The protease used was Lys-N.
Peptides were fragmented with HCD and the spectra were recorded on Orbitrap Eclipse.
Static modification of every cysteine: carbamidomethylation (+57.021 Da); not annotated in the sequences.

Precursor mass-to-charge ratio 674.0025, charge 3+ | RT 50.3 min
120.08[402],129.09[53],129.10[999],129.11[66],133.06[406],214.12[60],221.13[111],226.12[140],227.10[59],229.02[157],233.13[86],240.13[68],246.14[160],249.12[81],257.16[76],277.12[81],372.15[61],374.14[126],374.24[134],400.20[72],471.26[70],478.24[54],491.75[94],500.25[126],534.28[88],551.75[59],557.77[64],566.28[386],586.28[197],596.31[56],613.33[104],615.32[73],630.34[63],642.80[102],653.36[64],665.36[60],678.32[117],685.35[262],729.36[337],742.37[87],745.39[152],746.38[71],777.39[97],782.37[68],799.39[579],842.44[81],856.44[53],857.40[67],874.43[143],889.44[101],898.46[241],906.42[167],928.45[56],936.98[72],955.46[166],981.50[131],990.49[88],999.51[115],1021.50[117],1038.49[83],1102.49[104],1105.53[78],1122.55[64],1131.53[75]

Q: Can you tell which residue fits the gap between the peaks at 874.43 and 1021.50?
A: The distance between the peaks is 147.07, which fits the residue mass of phenylalanine (F), 147.07.

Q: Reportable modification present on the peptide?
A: Negative.

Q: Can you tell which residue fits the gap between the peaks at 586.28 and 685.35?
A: A residue mass of 99.07, that of valine (V), matches the observed gap of 99.07.

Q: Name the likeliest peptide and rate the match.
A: KAAAEDVNVTFEDQQKIN - confident

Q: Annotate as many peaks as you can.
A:
imm(F)	120.08
y1	133.06
VN internal	214.12
TF-28 internal	221.13
y2	246.14
TF internal	249.12
QK internal	257.16
FE internal	277.12
DQQ internal	372.15
y3	374.24
b8(2+)	400.20
b10-17(2+)	491.75
b10(2+)	500.25
b6	586.28
y5-17	613.33
b7	685.35
y6	745.39
b8-17	782.37
b8	799.39
y7-17	857.40
y7	874.43
b9	898.46
b10-18	981.50
b10	999.51
y8	1021.50
y9-17	1105.53
y9	1122.55

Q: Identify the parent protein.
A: Prefoldin subunit 4 (PFDN4, Q9NQP4), residues 7 to 24.

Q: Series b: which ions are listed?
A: b6, b7, b8, b9 and b10.

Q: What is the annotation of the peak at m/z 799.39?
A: m/z 799.39, ion b8, the first 8 residues (KAAAEDVN), charge 1+.